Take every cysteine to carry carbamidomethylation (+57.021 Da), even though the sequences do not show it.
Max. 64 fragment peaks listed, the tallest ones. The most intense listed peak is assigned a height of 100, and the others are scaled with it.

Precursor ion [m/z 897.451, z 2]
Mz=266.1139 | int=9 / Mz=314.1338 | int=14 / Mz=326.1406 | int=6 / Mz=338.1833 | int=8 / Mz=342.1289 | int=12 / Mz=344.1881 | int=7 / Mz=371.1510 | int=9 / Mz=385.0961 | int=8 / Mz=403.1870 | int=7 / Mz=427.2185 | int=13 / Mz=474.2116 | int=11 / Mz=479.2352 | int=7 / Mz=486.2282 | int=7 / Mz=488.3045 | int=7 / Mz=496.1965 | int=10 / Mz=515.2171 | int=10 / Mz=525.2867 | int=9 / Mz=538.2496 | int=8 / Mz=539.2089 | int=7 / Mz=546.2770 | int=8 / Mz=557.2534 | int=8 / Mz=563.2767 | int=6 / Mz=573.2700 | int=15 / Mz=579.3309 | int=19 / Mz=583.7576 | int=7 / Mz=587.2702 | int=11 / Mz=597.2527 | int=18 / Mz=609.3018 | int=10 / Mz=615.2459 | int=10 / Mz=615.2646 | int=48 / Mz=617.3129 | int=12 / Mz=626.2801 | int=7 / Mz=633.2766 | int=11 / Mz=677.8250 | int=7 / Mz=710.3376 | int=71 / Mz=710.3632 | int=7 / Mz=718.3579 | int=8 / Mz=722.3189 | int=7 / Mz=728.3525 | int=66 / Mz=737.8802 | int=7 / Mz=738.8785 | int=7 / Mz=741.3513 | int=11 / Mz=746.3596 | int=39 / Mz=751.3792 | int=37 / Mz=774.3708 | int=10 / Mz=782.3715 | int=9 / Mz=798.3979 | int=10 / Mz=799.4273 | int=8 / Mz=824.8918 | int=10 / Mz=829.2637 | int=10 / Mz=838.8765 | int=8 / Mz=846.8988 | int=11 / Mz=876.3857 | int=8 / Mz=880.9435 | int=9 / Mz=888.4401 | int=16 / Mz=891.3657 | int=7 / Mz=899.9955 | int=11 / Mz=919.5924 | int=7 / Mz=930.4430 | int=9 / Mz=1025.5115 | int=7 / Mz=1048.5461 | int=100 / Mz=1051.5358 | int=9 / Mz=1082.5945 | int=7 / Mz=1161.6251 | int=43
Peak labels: 338.1833 y2 +YR, 579.3309 y5 +LAG, 751.3792 y7 +GD, 1048.5461 y10 +PSI, 1161.6251 y11 +L, 403.1870 b4, 633.2766 b6 +ET, 746.3596 b7 +L, 930.4430 b9 +PS, 737.8802 y14-H2O++, 615.2646 b6-H2O, 728.3525 b7-H2O, 1025.5115 b10-H2O, 888.4401 prec-H2O++
Sequence: EATTETLPSIGDLAGYR
How sure: 0.90
Competing matches: none
From protein: Enoyl-[acyl-carrier-protein] reductase [NADH] (fabV, A5FE91)
Protein's organism: Flavobacterium johnsoniae
Observed mass: 1792.887 Da
Residues the ladder does not order: E1-T4, E5-T6, P8-S9, G11-D12, L13-G15, Y16-R17

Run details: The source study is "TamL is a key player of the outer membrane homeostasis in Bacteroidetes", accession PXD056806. The analysed material came from Flavobacterium johnsoniae. The sample: medium: CYE medium. The protein sample was treated with trypsin for digestion. Note that the instrument was timsTOF Pro.